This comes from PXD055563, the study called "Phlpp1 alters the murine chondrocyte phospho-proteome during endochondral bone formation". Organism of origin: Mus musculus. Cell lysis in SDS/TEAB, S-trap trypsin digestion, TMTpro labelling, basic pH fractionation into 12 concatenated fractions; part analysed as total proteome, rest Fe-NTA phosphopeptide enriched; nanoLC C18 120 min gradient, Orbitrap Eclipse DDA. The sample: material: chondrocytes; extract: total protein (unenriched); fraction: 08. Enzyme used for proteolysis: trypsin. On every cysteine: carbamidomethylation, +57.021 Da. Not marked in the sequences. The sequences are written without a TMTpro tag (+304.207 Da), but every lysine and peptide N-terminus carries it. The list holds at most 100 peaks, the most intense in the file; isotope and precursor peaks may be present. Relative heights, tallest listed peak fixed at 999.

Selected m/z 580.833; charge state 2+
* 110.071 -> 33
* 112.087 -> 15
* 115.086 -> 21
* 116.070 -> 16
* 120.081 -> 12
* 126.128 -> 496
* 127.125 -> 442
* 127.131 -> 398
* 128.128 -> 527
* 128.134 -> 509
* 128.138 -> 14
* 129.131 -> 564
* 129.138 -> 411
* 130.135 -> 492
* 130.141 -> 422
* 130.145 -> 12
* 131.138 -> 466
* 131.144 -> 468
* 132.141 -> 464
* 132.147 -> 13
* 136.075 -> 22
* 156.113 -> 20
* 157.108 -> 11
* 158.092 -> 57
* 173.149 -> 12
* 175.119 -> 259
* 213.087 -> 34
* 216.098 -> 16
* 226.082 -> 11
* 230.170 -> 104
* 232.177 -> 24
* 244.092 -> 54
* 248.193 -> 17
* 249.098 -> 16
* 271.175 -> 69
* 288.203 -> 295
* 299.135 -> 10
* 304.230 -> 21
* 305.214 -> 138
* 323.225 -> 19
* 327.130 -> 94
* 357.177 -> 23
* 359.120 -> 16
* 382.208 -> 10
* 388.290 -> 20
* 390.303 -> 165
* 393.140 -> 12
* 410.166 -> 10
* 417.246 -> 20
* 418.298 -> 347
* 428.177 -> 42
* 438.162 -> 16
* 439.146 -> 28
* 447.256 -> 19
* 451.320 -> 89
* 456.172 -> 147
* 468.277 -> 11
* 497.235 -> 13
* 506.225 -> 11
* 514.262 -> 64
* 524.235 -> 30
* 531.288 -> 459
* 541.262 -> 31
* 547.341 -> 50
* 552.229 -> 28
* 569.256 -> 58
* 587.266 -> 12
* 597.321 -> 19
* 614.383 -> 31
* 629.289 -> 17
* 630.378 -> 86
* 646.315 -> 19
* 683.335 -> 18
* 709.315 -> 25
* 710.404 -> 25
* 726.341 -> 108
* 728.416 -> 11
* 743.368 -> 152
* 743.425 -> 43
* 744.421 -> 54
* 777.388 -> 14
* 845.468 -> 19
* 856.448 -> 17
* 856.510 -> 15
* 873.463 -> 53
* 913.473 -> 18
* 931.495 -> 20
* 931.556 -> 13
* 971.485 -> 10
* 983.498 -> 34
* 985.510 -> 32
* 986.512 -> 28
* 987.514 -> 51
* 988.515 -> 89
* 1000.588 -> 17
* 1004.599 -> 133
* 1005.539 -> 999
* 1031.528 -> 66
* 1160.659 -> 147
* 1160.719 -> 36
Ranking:
  LPDNELR, very strong
Cleavages seen: 6 of 6 | Organism: Mus musculus | Neutral mass: 1159.651 Da | Stretches of unproven order: none
Fragment matches: 175.119 -> y1 +R | 288.203 -> y2 +L | 417.246 -> y3 +E | 531.288 -> y4 +N | 646.315 -> y5 +D | 743.368 -> y6 +P | 418.298 -> b1 +L | 630.378 -> b3 +PD | 744.421 -> b4 +N | 873.463 -> b5 +E | 157.108 -> y1-H2O | 158.092 -> y1-NH3 | 271.175 -> y2-NH3 | 514.262 -> y4-NH3 | 629.289 -> y5-NH3 | 726.341 -> y6-NH3 | 390.303 -> a1 | 845.468 -> a5 | 1160.659 -> parent | 213.087 -> int. PD | 216.098 -> int. NE-CO | 226.082 -> int. NE-H2O | 244.092 -> int. NE | 327.130 -> int. PDN | 357.177 -> int. NEL | 359.120 -> int. DNE | 456.172 -> int. PDNE | 569.256 -> int. PDNEL | 112.087 -> imm. R-NH3 | 305.214 -> cleaved tag | 126.128 -> tag reporter | 127.125 -> tag reporter | 127.131 -> tag reporter | 128.128 -> tag reporter | 128.134 -> tag reporter | 128.138 -> tag reporter | 129.131 -> tag reporter | 129.138 -> tag reporter | 130.135 -> tag reporter | 130.141 -> tag reporter | 130.145 -> tag reporter | 131.138 -> tag reporter | 131.144 -> tag reporter | 132.141 -> tag reporter | 132.147 -> tag reporter